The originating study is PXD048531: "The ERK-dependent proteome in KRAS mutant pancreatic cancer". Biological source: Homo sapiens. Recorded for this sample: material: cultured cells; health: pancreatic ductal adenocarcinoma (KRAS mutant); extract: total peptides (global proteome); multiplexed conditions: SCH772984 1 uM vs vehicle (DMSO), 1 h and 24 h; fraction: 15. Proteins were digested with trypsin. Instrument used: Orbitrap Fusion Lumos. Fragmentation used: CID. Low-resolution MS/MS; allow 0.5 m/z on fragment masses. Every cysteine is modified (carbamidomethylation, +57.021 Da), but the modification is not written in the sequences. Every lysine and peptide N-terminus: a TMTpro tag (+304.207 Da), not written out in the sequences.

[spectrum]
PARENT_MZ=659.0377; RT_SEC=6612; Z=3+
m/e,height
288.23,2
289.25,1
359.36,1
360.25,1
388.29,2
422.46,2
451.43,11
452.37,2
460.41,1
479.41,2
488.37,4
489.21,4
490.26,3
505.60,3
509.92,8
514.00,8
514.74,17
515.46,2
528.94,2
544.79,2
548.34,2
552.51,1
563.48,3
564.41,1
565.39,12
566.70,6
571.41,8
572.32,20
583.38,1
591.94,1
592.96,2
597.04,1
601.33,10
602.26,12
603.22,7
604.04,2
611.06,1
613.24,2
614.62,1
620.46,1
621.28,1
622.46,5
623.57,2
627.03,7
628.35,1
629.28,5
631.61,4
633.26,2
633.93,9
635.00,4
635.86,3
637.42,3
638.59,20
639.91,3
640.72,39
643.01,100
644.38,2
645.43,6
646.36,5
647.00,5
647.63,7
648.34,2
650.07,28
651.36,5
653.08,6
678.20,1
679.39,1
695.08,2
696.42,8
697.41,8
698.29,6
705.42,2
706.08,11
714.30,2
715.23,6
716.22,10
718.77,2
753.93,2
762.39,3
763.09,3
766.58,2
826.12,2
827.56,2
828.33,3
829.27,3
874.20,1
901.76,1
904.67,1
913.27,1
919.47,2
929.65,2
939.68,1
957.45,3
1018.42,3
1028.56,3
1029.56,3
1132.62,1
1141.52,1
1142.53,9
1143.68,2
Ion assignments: 451.43 is y1 +K; 565.39 is y2 +N; 696.42 is y3 +M; 957.45 is y5 +NF; 479.41 is y5^2; 528.94 is y6^2 +V; 919.47 is b5; 509.92 is b6^2 +V; 640.72 is b8^2 +NF; 706.08 is b9^2 +M; 763.09 is b10^2 +N; 548.34 is y2-NH3; 452.37 is y1 iso1
Best hit: DILSWVNFMNK (90%)
Molecular formula: C79[13C]14H145N17[15N]4O23S | Calculated monoisotopic mass: 1974.0894 Da | Mass error: +0.9 ppm | Explained intensity: 19% | Backbone bonds with an ion: 5 of 10 | Source protein: Midasin (MDN1, Q9NU22) | Protein positions: 1604-1614 | Taxon: Homo sapiens